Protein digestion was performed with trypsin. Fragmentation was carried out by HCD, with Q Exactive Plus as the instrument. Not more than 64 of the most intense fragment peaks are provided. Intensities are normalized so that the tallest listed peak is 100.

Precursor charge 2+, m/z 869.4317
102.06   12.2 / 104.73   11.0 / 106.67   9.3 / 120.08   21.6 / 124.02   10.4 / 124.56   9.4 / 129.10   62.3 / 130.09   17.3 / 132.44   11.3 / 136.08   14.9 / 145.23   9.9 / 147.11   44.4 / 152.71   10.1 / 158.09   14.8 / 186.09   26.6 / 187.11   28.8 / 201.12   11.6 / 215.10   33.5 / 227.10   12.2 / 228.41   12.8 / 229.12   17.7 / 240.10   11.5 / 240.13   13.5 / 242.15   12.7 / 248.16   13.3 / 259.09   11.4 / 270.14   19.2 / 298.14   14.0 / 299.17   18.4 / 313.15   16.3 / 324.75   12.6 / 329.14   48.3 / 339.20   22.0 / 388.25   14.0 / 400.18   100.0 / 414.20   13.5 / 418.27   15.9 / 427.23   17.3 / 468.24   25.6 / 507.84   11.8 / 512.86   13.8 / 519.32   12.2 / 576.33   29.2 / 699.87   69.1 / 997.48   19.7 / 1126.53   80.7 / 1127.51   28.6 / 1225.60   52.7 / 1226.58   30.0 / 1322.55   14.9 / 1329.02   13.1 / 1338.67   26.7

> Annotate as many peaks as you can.
102.06,E immonium
129.10,y_1-H2O
130.09,y_1-NH3
136.08,Y immonium
147.11,y_1
158.09,internal NA-CO
186.09,internal NA
187.11,a_2
201.12,internal VE-CO
215.10,b_2
229.12,internal VE
259.09,internal EE
299.17,internal NAL
329.14,b_3
400.18,b_4
418.27,y_4
519.32,y_5
576.33,y_6
997.48,y_9
1126.53,y_10
1225.60,y_11
1338.67,y_12

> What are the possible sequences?
DVNALVEEYEGTSALK
Estimated confidence: confident, 99%

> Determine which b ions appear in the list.
b2, b3 and b4.

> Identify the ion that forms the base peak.
Ion: b_4. m/z: 400.18. Corresponds to the first 4 residues (DVNA), charge 1+.